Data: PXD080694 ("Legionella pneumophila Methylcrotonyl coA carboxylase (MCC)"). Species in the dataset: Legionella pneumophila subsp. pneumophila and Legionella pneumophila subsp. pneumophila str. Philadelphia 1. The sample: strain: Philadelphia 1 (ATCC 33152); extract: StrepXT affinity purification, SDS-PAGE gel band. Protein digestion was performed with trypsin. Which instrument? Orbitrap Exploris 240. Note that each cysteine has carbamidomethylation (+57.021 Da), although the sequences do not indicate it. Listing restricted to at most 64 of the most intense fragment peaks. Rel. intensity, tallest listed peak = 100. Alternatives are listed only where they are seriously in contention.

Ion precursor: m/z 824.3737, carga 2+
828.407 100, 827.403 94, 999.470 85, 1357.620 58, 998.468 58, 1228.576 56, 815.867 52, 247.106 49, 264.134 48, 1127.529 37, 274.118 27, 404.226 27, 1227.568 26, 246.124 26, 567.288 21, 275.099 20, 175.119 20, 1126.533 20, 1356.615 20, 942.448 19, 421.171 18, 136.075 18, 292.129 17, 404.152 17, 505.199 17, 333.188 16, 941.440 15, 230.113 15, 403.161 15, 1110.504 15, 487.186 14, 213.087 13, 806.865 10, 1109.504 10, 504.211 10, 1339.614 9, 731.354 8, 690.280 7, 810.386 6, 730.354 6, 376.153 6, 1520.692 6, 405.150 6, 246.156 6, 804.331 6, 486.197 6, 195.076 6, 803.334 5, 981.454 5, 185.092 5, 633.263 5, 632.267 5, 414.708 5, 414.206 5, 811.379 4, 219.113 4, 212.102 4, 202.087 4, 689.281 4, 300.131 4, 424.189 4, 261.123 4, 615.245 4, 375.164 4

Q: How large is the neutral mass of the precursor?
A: The m/z less the proton mass (1.00728), all multiplied by 2, is 1646.733 Da.

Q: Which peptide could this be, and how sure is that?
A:
- QYETQGNPYYASAR | very high, 99%

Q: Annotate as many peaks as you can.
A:
y1+ +R	175.119
y2+ +A	246.156
y3+ +S	333.188
y4+ +A	404.226
y5+ +Y	567.288
y6+ +Y	730.354
y7+ +P	827.403
y7++	414.206
y8+ +N	941.440
y9+ +G	998.468
y10+ +Q	1126.533
y11+ +T	1227.568
y12+ +E	1356.615
b2+ +QY	292.129
b3+ +E	421.171
y7-NH3+	810.386
y10-NH3+	1109.504
b2-H2O+	274.118
b2-NH3+	275.099
b3-H2O+	403.161
b4-H2O+	504.211
b5-H2O+	632.267
b6-H2O+	689.281
b6-NH3+	690.280
b7-H2O+	803.334
a2+	264.134
precursor-NH3++	815.867
int NP	212.102
int TQ	230.113
int PY	261.123
int QGN	300.131
int NPY	375.164
int PYY	424.189
immonium Y	136.075
y7++ isotope	414.708
y7+ isotope	828.407

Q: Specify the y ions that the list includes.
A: y1, y2, y3, y4, y5, y6, y7, y8, y9, y10, y11 and y12.

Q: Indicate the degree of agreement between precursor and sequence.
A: The calculated m/z is 824.3735, so the error is +0.2 ppm.